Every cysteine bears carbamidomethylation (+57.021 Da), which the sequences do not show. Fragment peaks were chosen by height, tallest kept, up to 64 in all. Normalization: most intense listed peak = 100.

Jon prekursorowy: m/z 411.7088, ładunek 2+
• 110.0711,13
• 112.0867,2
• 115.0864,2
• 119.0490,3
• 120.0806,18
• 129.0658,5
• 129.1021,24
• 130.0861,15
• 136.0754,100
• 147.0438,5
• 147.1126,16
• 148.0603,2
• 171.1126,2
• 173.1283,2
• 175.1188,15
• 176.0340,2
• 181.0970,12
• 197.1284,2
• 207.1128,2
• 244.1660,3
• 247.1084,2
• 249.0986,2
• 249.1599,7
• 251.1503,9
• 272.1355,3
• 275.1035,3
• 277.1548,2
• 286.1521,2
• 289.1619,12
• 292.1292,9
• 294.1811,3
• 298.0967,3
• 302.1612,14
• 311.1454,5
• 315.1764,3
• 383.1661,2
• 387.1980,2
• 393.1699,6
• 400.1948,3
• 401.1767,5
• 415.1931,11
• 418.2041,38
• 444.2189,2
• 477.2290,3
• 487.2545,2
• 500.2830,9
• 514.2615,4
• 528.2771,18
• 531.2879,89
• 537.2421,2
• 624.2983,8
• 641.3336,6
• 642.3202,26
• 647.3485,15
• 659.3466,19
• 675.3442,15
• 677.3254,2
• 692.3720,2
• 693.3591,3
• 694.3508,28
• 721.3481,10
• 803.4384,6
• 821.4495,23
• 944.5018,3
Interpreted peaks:
- y(1) +R, 175.1188
- y(3) +QD, 418.2041
- y(4) +L, 531.2879
- y(5) +Y, 694.3508
- b(2) +GA, 129.0658
- b(3) +Y, 292.1292
- y(2)-H2O, 272.1355
- y(3)-H2O, 400.1948
- y(3)-NH3, 401.1767
- y(4)-NH3, 514.2615
- y(5)-NH3, 677.3254
- b(4)-H2O, 387.1980
- YL-CO internal, 249.1599
- YL internal, 277.1548
- immonium R-NH3, 112.0867
- immonium Y, 136.0754
Call: GAYLQDR
Estimated confidence: 80%
Measured neutral mass: 821.403 Da

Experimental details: Protein digestion was performed with trypsin. Recorded on Orbitrap Exploris 480.